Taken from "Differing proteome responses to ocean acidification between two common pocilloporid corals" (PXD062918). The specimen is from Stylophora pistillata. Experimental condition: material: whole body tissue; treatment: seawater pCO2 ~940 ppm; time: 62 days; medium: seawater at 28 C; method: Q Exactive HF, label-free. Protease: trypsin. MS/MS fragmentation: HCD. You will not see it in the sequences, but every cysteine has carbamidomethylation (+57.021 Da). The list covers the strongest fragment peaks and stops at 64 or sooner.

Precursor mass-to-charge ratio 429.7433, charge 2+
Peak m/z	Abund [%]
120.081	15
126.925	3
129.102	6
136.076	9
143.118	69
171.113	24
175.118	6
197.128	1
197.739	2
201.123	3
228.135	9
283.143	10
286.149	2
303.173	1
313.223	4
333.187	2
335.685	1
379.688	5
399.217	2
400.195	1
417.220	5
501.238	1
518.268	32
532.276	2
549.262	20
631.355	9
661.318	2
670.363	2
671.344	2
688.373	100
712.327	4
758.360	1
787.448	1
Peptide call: AVGITNQR
Confidence: firm
Formula: C35H63N13O12
Calculated mass: 857.4719 Da
Error: +0.2 ppm
Bond coverage: 7 of 7
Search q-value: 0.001
Protein: Probable glycerol kinase (GK3P, A0A2B4S8B1)
Location: 90-97
Taxon: Stylophora pistillata
Stretches of unproven order: none
Interpreted peaks:
a2	143.118
b2	171.113
y1	175.118
b3	228.135
y2-NH3	286.149
y2	303.173
y6-H2O++	335.685
y3-NH3	400.195
y3	417.220
y4-NH3	501.238
y4	518.268
y5	631.355
y6-H2O	670.363
y6-NH3	671.344
y6	688.373
y7	787.448